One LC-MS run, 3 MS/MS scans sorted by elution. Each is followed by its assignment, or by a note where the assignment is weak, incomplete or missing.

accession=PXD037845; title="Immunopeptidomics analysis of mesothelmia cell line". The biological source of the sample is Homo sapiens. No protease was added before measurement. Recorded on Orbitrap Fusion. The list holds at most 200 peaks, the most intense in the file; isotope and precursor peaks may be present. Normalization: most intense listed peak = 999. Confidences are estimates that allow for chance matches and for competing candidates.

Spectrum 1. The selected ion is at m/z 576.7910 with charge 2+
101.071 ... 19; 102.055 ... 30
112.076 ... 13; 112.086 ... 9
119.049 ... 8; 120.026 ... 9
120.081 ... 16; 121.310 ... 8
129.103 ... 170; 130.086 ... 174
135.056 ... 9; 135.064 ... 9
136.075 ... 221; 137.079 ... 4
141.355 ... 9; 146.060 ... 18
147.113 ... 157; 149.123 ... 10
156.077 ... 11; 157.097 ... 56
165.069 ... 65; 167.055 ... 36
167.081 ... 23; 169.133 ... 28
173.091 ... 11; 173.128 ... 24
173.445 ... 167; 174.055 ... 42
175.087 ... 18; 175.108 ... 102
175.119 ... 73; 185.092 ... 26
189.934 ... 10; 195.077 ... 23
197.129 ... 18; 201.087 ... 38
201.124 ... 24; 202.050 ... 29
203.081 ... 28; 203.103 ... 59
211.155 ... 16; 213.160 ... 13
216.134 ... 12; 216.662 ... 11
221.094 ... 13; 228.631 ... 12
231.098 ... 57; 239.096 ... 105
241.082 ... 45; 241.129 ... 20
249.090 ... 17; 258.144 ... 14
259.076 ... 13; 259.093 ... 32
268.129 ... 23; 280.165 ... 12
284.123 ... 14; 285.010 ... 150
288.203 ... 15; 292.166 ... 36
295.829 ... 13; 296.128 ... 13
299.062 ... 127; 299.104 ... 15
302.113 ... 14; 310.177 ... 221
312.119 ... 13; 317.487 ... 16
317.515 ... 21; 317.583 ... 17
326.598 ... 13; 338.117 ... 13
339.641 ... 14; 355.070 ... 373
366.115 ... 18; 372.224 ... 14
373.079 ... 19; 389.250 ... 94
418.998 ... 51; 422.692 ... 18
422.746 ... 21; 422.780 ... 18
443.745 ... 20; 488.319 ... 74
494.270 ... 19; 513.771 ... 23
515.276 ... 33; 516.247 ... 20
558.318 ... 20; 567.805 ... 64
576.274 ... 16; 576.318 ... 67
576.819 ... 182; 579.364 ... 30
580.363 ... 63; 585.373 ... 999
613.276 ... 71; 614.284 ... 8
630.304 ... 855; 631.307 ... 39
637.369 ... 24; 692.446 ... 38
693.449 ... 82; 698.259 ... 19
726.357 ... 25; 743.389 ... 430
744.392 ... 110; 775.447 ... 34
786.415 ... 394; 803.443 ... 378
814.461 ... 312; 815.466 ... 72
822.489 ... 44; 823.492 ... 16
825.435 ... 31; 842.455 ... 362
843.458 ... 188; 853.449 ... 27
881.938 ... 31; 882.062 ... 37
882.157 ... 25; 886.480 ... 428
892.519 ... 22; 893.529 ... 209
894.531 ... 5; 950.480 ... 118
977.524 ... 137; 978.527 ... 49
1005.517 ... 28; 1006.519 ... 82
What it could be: no confident match
Neutral mass: 1151.567 Da
A peptide near this m/z would explain some peaks: RVMQDIVYK (2+), giving y1 147.113, y2 310.177, b4 515.276, b5 630.304, b6 743.389, b7 842.455, b8 1005.517

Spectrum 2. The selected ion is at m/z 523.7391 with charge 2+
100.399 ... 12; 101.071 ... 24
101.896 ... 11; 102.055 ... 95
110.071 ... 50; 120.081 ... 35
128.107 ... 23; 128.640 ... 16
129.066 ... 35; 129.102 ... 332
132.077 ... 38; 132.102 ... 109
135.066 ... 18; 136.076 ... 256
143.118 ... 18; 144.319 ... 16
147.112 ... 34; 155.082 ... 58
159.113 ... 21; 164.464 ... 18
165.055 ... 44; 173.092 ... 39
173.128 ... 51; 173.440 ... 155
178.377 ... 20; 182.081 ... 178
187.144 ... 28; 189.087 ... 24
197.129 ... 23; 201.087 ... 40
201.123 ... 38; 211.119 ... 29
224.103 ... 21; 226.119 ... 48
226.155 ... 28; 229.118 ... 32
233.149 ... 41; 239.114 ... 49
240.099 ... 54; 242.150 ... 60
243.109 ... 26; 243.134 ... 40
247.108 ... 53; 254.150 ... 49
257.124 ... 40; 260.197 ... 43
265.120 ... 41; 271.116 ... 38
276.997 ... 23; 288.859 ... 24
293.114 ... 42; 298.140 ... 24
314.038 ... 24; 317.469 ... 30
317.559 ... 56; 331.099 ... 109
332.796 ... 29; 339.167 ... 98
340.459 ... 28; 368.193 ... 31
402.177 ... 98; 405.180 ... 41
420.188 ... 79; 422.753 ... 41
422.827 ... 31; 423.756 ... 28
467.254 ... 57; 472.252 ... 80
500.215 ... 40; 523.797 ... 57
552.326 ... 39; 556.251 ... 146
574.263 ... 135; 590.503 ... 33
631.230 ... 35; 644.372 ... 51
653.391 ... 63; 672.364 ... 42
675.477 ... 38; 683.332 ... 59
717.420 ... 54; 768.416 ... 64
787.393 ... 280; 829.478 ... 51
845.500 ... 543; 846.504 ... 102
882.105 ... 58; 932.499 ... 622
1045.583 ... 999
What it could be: unknown
Neutral mass: 1045.464 Da

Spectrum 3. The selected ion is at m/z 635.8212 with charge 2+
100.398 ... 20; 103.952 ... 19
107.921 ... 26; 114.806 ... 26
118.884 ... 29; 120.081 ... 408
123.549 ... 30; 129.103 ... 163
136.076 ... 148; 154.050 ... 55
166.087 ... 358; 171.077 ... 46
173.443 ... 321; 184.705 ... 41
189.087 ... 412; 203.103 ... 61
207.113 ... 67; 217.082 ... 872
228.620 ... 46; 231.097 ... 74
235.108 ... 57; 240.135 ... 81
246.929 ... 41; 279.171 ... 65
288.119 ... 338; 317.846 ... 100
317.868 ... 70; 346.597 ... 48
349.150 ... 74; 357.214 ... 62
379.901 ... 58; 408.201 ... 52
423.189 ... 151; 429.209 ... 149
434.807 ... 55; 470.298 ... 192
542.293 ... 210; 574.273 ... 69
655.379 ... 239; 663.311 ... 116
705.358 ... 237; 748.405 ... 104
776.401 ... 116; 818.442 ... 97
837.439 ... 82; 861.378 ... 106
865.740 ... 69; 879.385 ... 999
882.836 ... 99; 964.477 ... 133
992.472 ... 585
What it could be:
1. SEAYGQKDLLF: fairly high
Error: +2.9 ppm
Species: Homo sapiens
Neutral mass: 1269.628 Da
Identified fragments:
| m/z | ion |
|---|---|
| 120.081 | immonium F |
| 136.076 | immonium Y |
| 166.087 | y1 |
| 189.087 | a2 |
| 207.113 | int. AY-28 |
| 217.082 | b2 |
| 235.108 | int. AY |
| 279.171 | y2 |
| 288.119 | b3 |
| 349.150 | int. YGQ |
| 357.214 | int. KDL |
| 429.209 | int. GQKD |
| 470.298 | int. KDLL |
| 861.378 | b8-18 |
| 879.385 | b8 |
| 964.477 | a9 |
| 992.472 | b9 |